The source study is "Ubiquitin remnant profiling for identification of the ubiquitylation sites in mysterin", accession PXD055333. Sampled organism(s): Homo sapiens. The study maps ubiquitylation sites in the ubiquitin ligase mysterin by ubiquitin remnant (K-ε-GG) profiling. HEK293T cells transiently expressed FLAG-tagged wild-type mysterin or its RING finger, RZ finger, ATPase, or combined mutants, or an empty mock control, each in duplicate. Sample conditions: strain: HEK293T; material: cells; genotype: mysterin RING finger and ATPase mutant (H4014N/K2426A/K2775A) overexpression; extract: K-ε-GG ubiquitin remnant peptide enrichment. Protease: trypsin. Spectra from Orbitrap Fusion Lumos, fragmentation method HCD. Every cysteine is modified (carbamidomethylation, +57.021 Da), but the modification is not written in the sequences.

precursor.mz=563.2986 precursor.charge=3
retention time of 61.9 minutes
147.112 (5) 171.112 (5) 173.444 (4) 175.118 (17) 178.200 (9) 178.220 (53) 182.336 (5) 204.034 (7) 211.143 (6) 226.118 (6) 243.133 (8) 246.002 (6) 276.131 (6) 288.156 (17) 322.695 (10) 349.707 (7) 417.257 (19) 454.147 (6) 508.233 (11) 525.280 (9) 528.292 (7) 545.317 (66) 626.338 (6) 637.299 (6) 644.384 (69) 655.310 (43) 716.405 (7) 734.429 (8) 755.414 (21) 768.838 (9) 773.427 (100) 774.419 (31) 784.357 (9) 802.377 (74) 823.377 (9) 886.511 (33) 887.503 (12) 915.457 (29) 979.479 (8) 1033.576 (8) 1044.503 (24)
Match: KTDYFFLEVQK(+114.04)R, probability 0.99
Elemental formula: C78H118N20O22
Calculated monoisotopic mass: 1686.8730 Da
Mass error: +0.6 ppm
Intensity explained: 70%
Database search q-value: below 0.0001
Ion assignments:
- y1, 175.118
- y2, 417.257
- y3, 545.317
- y4, 644.384
- y4++, 322.695
- y5, 773.427
- y6, 886.511
- y7, 1033.576
- b4, 508.233
- b5, 655.310
- b6, 802.377
- b7, 915.457
- b8, 1044.503
- y3-NH3, 528.292
- y5-H2O, 755.414
- b5-H2O, 637.299
- b6-H2O, 784.357
- int. LE, 243.133